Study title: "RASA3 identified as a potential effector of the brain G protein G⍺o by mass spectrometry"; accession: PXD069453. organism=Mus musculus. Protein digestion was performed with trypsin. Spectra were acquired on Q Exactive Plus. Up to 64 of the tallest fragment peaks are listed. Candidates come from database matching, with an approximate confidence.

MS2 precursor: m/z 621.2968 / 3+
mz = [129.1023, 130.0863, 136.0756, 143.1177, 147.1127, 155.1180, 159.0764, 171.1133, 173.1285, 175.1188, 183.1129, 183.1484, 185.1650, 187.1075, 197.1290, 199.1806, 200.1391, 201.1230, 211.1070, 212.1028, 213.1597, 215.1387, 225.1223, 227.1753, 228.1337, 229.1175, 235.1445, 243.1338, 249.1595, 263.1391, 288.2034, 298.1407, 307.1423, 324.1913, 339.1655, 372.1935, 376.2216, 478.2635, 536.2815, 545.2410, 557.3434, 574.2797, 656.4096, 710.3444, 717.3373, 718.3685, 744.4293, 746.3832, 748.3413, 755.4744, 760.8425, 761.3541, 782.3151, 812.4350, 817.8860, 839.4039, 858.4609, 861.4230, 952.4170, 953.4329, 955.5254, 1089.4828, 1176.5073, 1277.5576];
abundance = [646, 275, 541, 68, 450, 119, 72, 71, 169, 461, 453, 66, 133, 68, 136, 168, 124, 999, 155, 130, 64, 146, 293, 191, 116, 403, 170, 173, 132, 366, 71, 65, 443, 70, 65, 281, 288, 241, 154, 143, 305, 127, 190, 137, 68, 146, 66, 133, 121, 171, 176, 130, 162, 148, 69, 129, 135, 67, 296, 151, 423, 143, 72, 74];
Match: EVLSGVTSHGLSC[Carbamidomethyl]EVC[Carbamidomethyl]K - almost certain
Modified residues: carbamidomethylation on C13 and carbamidomethylation on C16 | Chemical formula: C76H128N22O28S2 | Mass error: -1.3 ppm | Backbone bonds with an ion: 9 of 16 | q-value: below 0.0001 | Protein's organism: Mus musculus | Order not fixed by the main ion series: E1-V2, S4-V6, G10-L11, S12-V15
Ions assigned: 147.11 is y(1), 307.14 is y(2), 782.32 is y(6), 952.42 is y(8), 1089.48 is y(9), 545.24 is y(9)^2, 1176.51 is y(10), 1277.56 is y(11), 760.84 is y(14)^2, 229.12 is b(2), 129.10 is y(1)-18, 130.09 is y(1)-17, 211.11 is b(2)-18, 324.19 is b(3)-18, 201.12 is a(2)